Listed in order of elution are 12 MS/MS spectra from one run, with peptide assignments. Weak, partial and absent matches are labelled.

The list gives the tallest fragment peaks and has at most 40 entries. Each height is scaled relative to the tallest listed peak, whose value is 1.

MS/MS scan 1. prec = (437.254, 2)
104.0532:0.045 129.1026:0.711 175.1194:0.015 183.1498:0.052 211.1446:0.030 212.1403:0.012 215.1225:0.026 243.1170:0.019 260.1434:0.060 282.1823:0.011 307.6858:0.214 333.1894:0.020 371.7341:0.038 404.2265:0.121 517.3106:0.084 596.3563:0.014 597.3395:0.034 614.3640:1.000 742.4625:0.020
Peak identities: 104.05 = imm. M | 183.15 = int(PL-CO) | 211.14 = int(PL) | 243.12 = b2-NH3+ | 260.14 = b2+ | 282.18 = int(PLA) | 307.69 = y6++ | 333.19 = y3+ | 371.73 = y7++ | 404.23 = y4+ | 517.31 = y5+ | 596.36 = y6-H2O+ | 597.34 = y6-NH3+ | 614.36 = y6+ | 742.46 = y7+
Candidates, best first:
- MKPLAGSR(me) (about even, 45%)
- anything else (about even, 55%)

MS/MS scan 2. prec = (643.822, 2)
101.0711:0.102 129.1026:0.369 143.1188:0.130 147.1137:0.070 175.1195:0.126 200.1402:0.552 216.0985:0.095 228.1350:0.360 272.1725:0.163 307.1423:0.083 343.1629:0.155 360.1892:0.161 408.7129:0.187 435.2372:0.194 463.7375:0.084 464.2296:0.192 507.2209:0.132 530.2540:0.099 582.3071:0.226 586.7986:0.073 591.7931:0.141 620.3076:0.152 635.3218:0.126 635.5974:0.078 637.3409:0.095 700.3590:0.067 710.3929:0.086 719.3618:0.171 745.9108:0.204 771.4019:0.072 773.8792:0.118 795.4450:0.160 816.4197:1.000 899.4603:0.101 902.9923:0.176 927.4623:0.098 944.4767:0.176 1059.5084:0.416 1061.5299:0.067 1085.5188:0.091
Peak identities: 101.07 = imm. Q | 175.12 = y1+ | 200.14 = a2+ | 228.14 = b2+ | 272.17 = y2+ | 343.16 = b3+ | 360.19 = y5++ | 408.71 = y6++ | 435.24 = y3+ | 464.23 = y7-NH3++ | 530.25 = y8++ | 582.31 = y4+ | 586.80 = y9++ | 719.36 = y5+ | 816.42 = y6+ | 944.48 = y7+ | 1059.51 = y8+
Candidates, best first:
- NLDQPHFYPR (almost certain, 99%)
Monoisotopic mass: 1285.6204 Da

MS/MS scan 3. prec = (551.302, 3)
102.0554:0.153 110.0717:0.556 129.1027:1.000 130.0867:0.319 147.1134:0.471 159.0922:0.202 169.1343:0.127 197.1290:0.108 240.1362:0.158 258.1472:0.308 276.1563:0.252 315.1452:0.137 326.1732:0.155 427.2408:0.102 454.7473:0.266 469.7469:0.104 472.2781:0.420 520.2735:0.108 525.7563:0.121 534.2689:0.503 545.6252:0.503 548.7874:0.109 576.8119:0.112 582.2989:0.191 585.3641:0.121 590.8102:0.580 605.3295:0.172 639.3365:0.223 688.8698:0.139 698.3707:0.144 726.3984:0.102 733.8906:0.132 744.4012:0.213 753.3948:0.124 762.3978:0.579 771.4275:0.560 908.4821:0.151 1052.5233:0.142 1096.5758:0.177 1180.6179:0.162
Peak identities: 102.06 = imm. E | 110.07 = imm. H | 129.10 = y1-H2O+ | 130.09 = y1-NH3+ | 147.11 = y1+ | 159.09 = imm. W | 169.13 = int(PV-CO) | 197.13 = int(PV) | 240.14 = b3-NH3+ | 258.15 = y2-H2O+ | 276.16 = y2+ | 315.15 = int(GAW) | 326.17 = int(PVE) | 454.75 = y8++ | 469.75 = b9++ | 472.28 = y4+ | 525.76 = b10-NH3++ | 534.27 = b10++ | 545.63 = prec-NH3+++ | 548.79 = y10++ | 582.30 = b11-NH3++ | 585.36 = y5+ | 590.81 = b11++ | 605.33 = y11++ | 639.34 = b12++ | 688.87 = b13++ | 698.37 = y12++ | 726.40 = b7-H2O+ | 733.89 = y13++ | 744.40 = b7+ | 753.39 = b14++ | 762.40 = y14++ | 771.43 = y7+ | 908.48 = y8+ | 1096.58 = y10+ | 1180.62 = b11+
Candidates, best first:
- KGAWLSTHGELPVEK (almost certain, 99%)
Monoisotopic mass: 1650.8730 Da

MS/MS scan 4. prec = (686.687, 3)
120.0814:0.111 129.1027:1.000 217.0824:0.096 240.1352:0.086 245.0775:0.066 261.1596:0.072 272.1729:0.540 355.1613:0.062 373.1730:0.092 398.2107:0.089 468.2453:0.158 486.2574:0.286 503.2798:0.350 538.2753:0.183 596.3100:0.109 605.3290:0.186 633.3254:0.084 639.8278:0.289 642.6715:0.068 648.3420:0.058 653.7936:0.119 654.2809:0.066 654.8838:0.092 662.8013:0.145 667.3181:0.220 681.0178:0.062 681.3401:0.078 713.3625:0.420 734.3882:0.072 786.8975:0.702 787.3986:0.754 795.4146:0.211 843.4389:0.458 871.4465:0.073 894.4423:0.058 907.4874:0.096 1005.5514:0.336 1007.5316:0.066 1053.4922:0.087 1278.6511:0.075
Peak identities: none
Candidates, best first: none found

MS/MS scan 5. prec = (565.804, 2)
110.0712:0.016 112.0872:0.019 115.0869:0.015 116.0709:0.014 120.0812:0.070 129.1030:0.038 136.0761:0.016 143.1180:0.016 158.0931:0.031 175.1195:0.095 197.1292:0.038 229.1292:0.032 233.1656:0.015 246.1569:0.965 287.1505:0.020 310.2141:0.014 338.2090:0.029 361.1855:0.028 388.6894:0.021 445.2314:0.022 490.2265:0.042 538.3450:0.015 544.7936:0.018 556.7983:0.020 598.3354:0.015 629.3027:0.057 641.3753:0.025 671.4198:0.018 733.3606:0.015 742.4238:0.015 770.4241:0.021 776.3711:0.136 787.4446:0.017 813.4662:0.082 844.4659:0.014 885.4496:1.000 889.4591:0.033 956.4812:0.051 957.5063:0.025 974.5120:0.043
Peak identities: 112.09 = imm. R-NH3 | 120.08 = imm. F | 158.09 = y1-NH3+ | 175.12 = y1+ | 197.13 = a2+ | 229.13 = y2-NH3+ | 246.16 = y2+ | 310.21 = a3+ | 338.21 = b3+ | 361.19 = y3+ | 388.69 = y6-NH3++ | 445.23 = y7-NH3++ | 490.23 = y4+ | 556.80 = prec-H2O++ | 629.30 = y5-NH3+ | 641.38 = b5+ | 742.42 = a6+ | 770.42 = b6+ | 776.37 = y6-NH3+ | 885.45 = b7+ | 889.46 = y7-NH3+ | 956.48 = b8+
Candidates, best first:
- (pyro)-EIIFREDAR (more likely than not, 70%)
- anything else (less likely, 30%)

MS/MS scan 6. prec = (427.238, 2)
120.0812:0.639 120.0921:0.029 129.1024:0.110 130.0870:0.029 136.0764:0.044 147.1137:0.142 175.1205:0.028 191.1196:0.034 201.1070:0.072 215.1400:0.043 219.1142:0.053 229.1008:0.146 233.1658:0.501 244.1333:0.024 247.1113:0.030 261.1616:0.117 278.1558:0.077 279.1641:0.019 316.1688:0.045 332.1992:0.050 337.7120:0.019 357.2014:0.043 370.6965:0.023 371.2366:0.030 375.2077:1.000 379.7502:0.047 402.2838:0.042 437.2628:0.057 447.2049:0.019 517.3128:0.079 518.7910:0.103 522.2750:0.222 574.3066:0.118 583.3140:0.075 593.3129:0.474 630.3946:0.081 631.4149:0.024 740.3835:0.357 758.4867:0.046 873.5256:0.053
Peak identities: 120.08 = imm. F | 129.10 = y1-H2O+ | 130.09 = y1-NH3+ | 147.11 = y1+ | 191.12 = int(FA-CO) | 201.11 = int(PM-CO) | 219.11 = int(FA) | 229.10 = int(PM) | 233.17 = a2+ | 261.16 = b2+ | 278.16 = y2+ | 316.17 = int(AFP) | 332.20 = b3+ | 370.70 = y6++ | 375.21 = y3+ | 522.28 = y4+ | 593.31 = y5+ | 740.38 = y6+
Candidates, best first:
- LFAFPMK (almost certain, 99%)
Monoisotopic mass: 852.4568 Da

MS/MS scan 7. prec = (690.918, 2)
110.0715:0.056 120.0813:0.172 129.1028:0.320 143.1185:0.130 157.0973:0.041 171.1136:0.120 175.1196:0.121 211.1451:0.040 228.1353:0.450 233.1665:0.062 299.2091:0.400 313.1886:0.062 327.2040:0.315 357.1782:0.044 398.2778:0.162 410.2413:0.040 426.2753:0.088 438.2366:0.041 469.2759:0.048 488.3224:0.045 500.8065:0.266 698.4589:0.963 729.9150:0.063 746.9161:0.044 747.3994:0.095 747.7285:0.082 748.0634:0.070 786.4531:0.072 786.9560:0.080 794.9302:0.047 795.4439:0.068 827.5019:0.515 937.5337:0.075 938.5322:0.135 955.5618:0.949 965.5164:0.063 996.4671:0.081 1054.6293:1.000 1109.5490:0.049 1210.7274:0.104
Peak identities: 129.10 = int(GV-CO) | 143.12 = a2+ | 157.10 = int(GV) | 171.11 = b2+ | 175.12 = y1+ | 211.15 = int(PL) | 228.14 = b3+ | 299.21 = a4+ | 327.20 = b4+ | 357.18 = int(VQE) | 398.28 = a5+ | 426.28 = b5+ | 469.28 = y8-H2O++ | 488.32 = y4+ | 698.46 = y6+ | 827.50 = y7+ | 938.53 = y8-NH3+ | 955.56 = y8+ | 1054.63 = y9+ | 1210.73 = y11+
Candidates, best first:
- GLGVVQEPLSIIR (more likely than not, 75%)
- anything else (less likely, 25%)

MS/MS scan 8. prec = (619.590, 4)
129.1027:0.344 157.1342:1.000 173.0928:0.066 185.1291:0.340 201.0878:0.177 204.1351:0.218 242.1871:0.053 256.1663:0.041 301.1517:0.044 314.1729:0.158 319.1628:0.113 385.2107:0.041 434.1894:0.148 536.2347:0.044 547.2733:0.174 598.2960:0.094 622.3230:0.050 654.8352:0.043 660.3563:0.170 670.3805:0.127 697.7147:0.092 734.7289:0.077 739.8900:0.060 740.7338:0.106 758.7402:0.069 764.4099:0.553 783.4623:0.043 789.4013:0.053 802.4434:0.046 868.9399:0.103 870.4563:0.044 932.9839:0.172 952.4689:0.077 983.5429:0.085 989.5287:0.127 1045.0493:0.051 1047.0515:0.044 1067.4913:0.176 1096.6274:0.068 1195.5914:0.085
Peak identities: none
Candidates, best first: unassigned

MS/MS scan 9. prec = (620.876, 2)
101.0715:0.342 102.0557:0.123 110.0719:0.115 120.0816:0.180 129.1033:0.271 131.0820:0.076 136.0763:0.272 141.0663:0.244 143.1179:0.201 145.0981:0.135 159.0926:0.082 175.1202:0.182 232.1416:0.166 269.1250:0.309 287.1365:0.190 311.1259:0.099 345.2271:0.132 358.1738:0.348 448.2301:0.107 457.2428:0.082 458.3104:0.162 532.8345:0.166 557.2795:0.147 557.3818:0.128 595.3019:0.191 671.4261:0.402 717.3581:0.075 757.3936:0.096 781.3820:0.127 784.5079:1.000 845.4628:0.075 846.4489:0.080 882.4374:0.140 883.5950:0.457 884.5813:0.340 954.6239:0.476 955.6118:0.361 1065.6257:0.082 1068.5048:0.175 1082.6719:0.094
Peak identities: 101.07 = imm. Q | 131.08 = a2+ | 141.07 = b2-H2O+ | 175.12 = y1+ | 232.14 = y2+ | 269.13 = b3-H2O+ | 287.14 = b3+ | 345.23 = y3+ | 358.17 = b4+ | 457.24 = b5+ | 458.31 = y4+ | 557.38 = y5+ | 671.43 = y6+ | 784.51 = y7+ | 1082.67 = y10+
Candidates, best first:
- GTQAVLNVLLGR (almost certain, 99%)
Monoisotopic mass: 1239.7299 Da

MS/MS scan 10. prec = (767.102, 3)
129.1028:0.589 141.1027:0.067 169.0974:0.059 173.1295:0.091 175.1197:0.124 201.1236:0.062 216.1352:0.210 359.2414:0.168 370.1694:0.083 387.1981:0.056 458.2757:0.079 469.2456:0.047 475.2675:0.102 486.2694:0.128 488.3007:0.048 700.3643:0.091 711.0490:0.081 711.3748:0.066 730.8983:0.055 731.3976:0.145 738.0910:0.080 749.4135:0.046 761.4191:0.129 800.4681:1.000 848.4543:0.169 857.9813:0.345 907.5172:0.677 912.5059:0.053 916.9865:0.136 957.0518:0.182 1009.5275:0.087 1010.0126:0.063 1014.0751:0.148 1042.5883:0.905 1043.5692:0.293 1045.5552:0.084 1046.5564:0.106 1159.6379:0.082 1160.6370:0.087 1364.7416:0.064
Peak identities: none
Candidates, best first: unassigned

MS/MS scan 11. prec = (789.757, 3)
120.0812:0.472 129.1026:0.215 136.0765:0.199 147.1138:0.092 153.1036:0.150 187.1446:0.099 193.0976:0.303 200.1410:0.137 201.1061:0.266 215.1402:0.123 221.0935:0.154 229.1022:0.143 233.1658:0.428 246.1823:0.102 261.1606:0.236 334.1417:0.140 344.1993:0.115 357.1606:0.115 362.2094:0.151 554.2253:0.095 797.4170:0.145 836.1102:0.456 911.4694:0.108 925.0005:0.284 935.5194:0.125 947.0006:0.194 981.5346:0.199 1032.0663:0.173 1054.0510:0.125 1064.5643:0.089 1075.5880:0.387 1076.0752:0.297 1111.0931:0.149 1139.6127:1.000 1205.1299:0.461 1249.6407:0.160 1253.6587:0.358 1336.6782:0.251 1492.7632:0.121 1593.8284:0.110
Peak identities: 120.08 = imm. F | 129.10 = y1-H2O+ | 147.11 = y1+ | 233.17 = a2+ | 246.18 = y2+ | 261.16 = b2+ | 334.14 = int(GD(me)F) | 344.20 = b3-H2O+ | 362.21 = b3+ | 797.42 = y15++ | 911.47 = y17++ | 935.52 = y8+ | 947.00 = y18++ | 1054.05 = y20++ | 1064.56 = y9+ | 1111.09 = b21++ | 1249.64 = y11+ | 1336.68 = y12+ | 1492.76 = y14+ | 1593.83 = y15+
Candidates, best first:
- FLTLAEVTGVSGQEGD(me)FEVKVK (about even, 50%)
- FLTLAEVTGVSGQEGDFE(me)VKVK (less likely, 20%)
- FLTLAEVTGVSGQEGDFEVK(me)VK (less likely, 15%)

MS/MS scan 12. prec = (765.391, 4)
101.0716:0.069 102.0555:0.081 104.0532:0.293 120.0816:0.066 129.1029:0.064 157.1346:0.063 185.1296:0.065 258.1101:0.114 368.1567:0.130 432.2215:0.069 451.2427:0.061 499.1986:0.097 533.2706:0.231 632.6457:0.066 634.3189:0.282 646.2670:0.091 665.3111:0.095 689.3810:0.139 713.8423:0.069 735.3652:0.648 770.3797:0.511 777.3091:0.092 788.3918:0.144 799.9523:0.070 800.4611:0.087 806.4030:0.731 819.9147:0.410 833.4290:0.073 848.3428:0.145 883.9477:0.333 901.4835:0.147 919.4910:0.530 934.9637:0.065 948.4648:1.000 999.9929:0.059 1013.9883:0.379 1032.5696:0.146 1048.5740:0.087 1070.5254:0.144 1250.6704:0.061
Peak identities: none
Candidates, best first: none found

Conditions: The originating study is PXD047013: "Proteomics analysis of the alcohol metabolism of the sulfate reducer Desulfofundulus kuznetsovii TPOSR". The sample comes from Desulfofundulus sp. TPOSR. The sample: strain: TPOSR (DSM 110707); genome: GCF_011393055.1; material: cells; treatment: lactate (20 mM) as electron donor; time: mid-exponential phase. The protease used was trypsin. Spectra were acquired by HCD fragmentation; the instrument was Orbitrap Exploris 480.